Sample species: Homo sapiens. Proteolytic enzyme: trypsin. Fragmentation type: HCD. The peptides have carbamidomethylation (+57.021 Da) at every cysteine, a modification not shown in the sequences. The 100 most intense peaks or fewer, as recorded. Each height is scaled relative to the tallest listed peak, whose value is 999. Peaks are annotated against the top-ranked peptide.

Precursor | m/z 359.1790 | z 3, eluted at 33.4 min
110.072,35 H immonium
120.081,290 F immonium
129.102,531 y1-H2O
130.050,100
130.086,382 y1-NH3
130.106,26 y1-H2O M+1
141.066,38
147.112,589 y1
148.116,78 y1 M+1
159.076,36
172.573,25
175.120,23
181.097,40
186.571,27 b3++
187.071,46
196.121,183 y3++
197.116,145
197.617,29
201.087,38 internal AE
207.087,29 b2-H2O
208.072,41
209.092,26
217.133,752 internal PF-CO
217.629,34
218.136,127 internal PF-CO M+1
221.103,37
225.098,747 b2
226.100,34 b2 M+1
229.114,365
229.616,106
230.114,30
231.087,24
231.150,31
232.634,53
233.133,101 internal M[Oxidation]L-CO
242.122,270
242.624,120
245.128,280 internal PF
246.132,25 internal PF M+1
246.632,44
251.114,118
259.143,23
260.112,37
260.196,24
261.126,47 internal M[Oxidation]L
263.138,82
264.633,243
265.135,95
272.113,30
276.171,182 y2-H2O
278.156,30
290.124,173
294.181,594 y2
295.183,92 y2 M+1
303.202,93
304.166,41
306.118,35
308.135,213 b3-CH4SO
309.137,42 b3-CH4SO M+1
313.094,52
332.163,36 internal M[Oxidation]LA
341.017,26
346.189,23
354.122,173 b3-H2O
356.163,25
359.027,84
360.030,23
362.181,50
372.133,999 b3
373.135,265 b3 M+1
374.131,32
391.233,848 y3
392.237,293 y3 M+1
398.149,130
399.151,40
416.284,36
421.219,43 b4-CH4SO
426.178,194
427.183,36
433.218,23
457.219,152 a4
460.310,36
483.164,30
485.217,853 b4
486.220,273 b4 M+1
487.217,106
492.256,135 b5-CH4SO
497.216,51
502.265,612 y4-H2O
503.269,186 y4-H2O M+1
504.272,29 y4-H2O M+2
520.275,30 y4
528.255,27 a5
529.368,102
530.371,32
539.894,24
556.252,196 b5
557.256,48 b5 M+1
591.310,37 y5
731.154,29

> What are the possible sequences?
SHM[Oxidation]LAEPFK
Chance of being right: 99%
Runners-up: none

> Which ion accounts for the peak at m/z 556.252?
It is b5 at m/z 556.252: the first 5 residues (SHMLA), charge 1+.

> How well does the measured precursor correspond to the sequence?
That is an error of -1.5 ppm, since the calculated m/z is 359.1795.

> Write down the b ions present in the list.
b2, b3, b4 and b5.